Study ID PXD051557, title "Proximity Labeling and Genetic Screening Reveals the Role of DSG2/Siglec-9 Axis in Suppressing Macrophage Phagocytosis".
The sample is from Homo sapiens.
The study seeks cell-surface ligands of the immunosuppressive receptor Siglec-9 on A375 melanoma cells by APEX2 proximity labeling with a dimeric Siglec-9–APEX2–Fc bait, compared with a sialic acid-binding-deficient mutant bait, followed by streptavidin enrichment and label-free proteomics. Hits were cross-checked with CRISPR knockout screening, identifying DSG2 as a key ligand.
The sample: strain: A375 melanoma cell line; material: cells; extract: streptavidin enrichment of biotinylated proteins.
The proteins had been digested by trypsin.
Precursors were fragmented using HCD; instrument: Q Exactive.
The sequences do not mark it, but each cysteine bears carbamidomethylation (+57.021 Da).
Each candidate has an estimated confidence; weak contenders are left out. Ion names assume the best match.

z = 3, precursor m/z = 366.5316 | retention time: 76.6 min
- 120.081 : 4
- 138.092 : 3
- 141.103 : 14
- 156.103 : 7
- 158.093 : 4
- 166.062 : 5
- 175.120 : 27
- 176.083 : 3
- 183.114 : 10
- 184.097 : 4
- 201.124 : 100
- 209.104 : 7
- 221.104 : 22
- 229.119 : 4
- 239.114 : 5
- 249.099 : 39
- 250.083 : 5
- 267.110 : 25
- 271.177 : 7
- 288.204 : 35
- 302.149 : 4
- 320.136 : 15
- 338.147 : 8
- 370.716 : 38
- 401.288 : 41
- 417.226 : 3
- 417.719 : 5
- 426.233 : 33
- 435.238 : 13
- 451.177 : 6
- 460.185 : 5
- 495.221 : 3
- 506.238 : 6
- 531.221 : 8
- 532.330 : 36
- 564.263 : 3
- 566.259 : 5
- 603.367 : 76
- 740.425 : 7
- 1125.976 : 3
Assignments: y1 at 175.120 | y2 at 288.204 | y3 at 401.288 | y4 at 532.330 | y5 at 603.367 | y6 at 740.425 | y6(2+) at 370.716 | y7(2+) at 435.238 | b2 at 229.119 | b4 at 495.221 | b5 at 566.259 | y1-NH3 at 158.093 | y2-NH3 at 271.177 | y7-H2O(2+) at 426.233 | a2 at 201.124 | internal-HA at 209.104 | internal-EH-CO at 239.114 | internal-EH-H2O at 249.099 | internal-EH at 267.110 | internal-EHA-H2O at 320.136 | internal-EHA at 338.147
Peptide candidates: {"DLEHAMLLR": "99%"}
Modifications: none; Elemental formula: C47H80N14O14S; Calculated mass: 1096.5699 Da; Mass error: +2.8 ppm; Bond coverage: 7 of 8; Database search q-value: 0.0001; Protein match: Serine/threonine-protein kinase TAO1 (TAOK1, Q7L7X3); Taxon: Homo sapiens; Neutral mass: 1096.573 Da; Residues whose order the peaks leave open: D1-L2